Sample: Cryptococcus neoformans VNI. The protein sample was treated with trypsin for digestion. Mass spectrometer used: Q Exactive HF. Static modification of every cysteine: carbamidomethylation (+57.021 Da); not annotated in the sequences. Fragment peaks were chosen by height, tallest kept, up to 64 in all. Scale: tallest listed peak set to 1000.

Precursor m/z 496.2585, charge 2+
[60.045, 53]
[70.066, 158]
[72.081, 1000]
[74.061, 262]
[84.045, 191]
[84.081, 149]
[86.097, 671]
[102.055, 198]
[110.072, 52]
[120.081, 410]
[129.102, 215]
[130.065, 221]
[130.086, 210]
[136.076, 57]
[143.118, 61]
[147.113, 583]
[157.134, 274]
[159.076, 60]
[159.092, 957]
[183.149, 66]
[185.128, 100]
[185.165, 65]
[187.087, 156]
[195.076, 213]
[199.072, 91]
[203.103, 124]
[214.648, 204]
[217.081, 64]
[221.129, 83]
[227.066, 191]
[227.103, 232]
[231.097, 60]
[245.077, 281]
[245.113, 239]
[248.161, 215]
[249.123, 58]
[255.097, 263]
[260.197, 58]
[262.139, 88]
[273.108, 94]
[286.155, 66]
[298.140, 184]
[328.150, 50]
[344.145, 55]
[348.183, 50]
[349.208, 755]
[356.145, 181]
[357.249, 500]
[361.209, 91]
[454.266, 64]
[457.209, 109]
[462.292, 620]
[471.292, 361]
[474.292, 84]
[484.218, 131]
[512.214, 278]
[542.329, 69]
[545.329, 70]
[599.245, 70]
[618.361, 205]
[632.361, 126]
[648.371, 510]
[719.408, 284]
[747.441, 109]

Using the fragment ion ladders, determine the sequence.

Charge 2+ and m/z 496.2585 put the neutral mass of the precursor at 990.502 Da.

y series, C-terminal end first, starting from the mass of water plus a proton (19.018):
y1 147.113: +128.095 = K
y2 248.161: +101.048 = T
y3 349.208: +101.047 = T
y4 462.292: +113.084 = L/I
y5 648.371: +186.079 = W
y6 747.441: +99.070 = V
Step from the last y ion to MH+: 244.07 = maybe D + E, or M(+15.99) + P; order not shown

Start at 1.007 (a proton) and follow the b series from the N-terminus:
b2 245.077: +244.070 = maybe D + E, or M(+15.99) + P; order not shown
b3 344.145: +99.068 = V

Reading, N- to C-terminus: <gap 244.070>VWLTTK (unresolved stretches are given as masses). L stands for leucine or isoleucine, which have the same mass.

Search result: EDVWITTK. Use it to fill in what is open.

244.070 Da is ED, whose residues add up to 244.070.
Its calculated mass is 990.502 Da, and the precursor gives 990.502.

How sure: 99%
What each peak is:
mz,ion
72.081,Imm-V
159.092,Imm-W
349.208,y3
86.097,Imm-L/I
462.292,y4
147.113,y1
648.371,y5
245.077,b2
512.214,b4-H2O
74.061,Imm-T
248.161,y2
129.102,y1-H2O
130.086,y1-NH3
102.055,a1
84.045,Imm-E-H2O
227.066,b2-H2O
84.081,Imm-K-NH3
203.103,int TT
747.441,y6
286.155,int VW
217.081,a2
344.145,b3